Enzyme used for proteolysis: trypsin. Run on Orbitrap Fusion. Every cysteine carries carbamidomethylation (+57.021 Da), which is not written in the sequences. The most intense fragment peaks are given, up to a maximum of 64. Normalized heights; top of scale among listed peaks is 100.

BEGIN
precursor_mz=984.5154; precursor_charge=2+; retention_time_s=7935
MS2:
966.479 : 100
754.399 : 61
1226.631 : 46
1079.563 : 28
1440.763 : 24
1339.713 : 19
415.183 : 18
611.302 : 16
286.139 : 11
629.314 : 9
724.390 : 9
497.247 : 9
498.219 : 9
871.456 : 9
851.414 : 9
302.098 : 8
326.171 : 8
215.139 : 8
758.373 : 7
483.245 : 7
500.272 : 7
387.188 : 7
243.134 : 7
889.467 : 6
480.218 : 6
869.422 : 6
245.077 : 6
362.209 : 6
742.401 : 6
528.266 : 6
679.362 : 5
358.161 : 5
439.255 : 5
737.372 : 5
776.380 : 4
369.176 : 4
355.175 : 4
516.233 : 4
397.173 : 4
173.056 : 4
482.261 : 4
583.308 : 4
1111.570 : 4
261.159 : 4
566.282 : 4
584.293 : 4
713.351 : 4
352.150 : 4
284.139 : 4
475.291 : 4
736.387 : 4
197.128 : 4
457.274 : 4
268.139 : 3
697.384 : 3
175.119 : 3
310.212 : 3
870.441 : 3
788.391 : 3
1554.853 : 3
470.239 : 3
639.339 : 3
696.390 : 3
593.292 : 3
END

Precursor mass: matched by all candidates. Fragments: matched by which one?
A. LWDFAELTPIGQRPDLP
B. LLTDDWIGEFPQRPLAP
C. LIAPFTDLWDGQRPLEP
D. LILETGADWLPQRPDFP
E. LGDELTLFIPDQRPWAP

LGDELTLFIPDQRPWAP (E).

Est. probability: 0.99
Identified fragments: 173.056 is int(GD); 197.128 is int(LT-H2O); 215.139 is int(LT); 243.134 is int(EL); 245.077 is int(DE); 261.159 is int(LF); 284.139 is int(PW); 286.139 is b3; 302.098 is int(GDE); 326.171 is int(IPD); 355.175 is y3-H2O; 358.161 is int(DEL); 362.209 is int(TLF); 387.188 is a4; 397.173 is b4-H2O; 415.183 is b4; 470.239 is y4; 475.291 is int(LTLF); 497.247 is int(PDQR); 500.272 is a5; 528.266 is b5; 611.302 is b6-H2O; 629.314 is b6; 724.390 is b7-H2O; 737.372 is y6-NH3; 742.401 is b7; 754.399 is y6; 851.414 is y7-H2O; 869.422 is y7; 871.456 is b8-H2O; 889.467 is b8; 966.479 is y8; 1079.563 is y9; 1226.631 is y10; 1339.713 is y11; 1440.763 is y12